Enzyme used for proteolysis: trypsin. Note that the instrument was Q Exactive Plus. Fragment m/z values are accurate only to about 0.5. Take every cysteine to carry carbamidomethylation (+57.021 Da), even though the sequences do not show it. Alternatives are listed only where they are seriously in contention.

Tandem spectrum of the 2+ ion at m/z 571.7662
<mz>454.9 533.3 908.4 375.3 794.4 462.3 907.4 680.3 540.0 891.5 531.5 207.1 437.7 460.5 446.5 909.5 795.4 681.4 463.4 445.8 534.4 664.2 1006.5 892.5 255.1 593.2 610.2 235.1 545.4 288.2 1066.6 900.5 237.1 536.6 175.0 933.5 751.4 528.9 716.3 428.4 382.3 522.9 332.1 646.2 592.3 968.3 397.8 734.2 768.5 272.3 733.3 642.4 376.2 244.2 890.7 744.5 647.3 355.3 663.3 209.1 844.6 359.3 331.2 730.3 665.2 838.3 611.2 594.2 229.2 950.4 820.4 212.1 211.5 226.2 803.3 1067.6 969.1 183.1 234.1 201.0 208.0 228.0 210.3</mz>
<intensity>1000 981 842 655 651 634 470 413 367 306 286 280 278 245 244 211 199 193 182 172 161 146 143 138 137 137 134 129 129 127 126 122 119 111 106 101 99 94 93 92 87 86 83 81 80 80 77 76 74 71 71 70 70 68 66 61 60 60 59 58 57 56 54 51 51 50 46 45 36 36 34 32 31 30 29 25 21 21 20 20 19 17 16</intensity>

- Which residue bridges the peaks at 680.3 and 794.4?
  The spacing comes out at 114.1. That corresponds to asparagine (N), residue mass 114.0.

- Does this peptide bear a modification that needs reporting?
  Yep: oxidation on M5.

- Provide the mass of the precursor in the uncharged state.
  1141.518 Da, obtained as 2 × (m/z − 1.00728).

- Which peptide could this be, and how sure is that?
  SFNNM(ox)ASSLR
How sure: very high

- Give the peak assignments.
  175.0 y1; 207.1 a2; 235.1 b2; 288.2 y2; 331.2 b3-18; 332.1 b3-17; 375.3 y3; 376.2 y3 iso1; 397.8 y7^2; 454.9 y8^2; 462.3 y4; 463.4 y4 iso1; 533.3 y5; 534.4 y5 iso1; 592.3 b5-18; 593.2 b5-17; 594.2 b5-17 iso1; 610.2 b5; 611.2 b5 iso1; 664.2 b6-17; 665.2 b6-17 iso1; 680.3 y6; 751.4 b7-17; 794.4 y7; 795.4 y7 iso1; 838.3 b8-17; 891.5 y8-17; 892.5 y8-17 iso1; 908.4 y8; 909.5 y8 iso1; 950.4 b9-18

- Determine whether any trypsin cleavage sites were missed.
  No, none.